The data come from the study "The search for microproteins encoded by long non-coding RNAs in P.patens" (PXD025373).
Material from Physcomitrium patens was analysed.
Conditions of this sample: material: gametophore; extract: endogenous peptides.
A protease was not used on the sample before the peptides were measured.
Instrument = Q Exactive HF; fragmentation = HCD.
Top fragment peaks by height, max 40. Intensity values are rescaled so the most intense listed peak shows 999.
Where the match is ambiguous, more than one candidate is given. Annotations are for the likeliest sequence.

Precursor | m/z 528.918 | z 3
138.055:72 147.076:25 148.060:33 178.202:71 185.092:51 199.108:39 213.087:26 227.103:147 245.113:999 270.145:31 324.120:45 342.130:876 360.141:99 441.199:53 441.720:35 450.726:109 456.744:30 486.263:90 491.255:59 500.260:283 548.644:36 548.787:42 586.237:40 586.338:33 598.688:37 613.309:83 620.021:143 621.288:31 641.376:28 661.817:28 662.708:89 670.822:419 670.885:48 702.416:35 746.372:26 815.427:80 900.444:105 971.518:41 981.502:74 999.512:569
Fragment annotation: 148.06 is y1; 245.11 is y2; 360.14 is y3; 586.24 is y5; 185.09 is b2; 900.44 is b9; 450.73 is b9++; 999.51 is b10; 500.26 is b10++; 548.79 is b11++; 613.31 is b12++; 670.82 is b13++; 227.10 is y2-H2O; 342.13 is y3-H2O; 441.72 is b9-H2O++; 981.50 is b10-H2O; 491.26 is b10-H2O++; 661.82 is b13-H2O++; 971.52 is a10; 213.09 is int DP; 441.20 is int VPED
Potential peptides:
- SPKKGDASEVPEDPE (99%)
Bonds covered: 7 of 14
Taxon: Physcomitrium patens
Residues whose order the peaks leave open: S1-P2, K3-E9